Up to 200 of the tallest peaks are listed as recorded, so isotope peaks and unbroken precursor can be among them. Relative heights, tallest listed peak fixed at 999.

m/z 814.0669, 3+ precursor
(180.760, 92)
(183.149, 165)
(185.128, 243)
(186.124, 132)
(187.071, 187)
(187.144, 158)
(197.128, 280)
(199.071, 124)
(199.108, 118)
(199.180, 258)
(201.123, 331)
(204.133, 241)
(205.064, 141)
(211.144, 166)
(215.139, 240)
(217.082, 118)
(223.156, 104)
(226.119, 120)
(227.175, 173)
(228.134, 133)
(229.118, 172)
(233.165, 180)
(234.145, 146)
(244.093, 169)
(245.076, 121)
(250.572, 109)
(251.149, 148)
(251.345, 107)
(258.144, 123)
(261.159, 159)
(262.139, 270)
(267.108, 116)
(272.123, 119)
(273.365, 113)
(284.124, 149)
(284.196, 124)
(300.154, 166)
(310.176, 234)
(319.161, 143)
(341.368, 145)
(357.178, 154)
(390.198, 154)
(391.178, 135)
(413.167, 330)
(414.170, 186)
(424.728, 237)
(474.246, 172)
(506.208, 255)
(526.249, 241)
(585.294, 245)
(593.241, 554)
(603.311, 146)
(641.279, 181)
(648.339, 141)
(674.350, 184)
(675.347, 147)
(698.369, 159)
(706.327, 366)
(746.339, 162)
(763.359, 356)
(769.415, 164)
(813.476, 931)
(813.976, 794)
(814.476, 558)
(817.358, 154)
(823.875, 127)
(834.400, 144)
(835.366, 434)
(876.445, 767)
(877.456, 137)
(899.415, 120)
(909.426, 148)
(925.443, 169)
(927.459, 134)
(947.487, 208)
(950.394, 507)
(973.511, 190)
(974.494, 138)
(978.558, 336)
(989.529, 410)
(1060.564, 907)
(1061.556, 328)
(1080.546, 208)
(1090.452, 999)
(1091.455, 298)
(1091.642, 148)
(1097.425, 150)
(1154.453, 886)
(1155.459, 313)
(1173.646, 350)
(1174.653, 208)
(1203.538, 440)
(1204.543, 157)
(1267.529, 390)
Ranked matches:
1) YKDLQDIIAILGM[Oxidation]DELSDEDK (prob. 99%)
PTMs: oxidation on M13
Monoisotopic mass: 2439.1727 Da
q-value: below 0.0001
Protein match: ATP synthase subunit beta 2 (atpD2, Q8KAC9)
Taxon: Chlorobaculum tepidum
Observed mass: 2439.179 Da
Order not shown by the fragments: Y1-Q5, D20-K21
Fragment assignments: 262.139 -> y2 | 391.178 -> y3 | 506.208 -> y4 | 593.241 -> y5 | 706.327 -> y6 | 835.366 -> y7 | 950.394 -> y8 | 1097.425 -> y9 | 1154.453 -> y10 | 1267.529 -> y11 | 648.339 -> b5 | 763.359 -> b6 | 876.445 -> b7 | 989.529 -> b8 | 1060.564 -> b9 | 1173.646 -> b10 | 817.358 -> y7-H2O | 1090.452 -> y10-CH4SO | 1203.538 -> y11-CH4SO | 746.339 -> b6-NH3 | 284.196 -> internal ILG | 357.178 -> internal DLQ | 877.456 -> b7 isotope | 1091.455 -> y10-CH4SO isotope | 1155.459 -> y10 isotope | 1174.653 -> b10 isotope | 1204.543 -> y11-CH4SO isotope

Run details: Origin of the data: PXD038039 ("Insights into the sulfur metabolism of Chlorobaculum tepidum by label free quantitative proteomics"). The sample was prepared from Chlorobaculum tepidum TLS. Recorded for this sample: material: whole cell lysate; time: 20 hours post incubation. Protein digestion was performed with trypsin. Method used for fragmentation: HCD.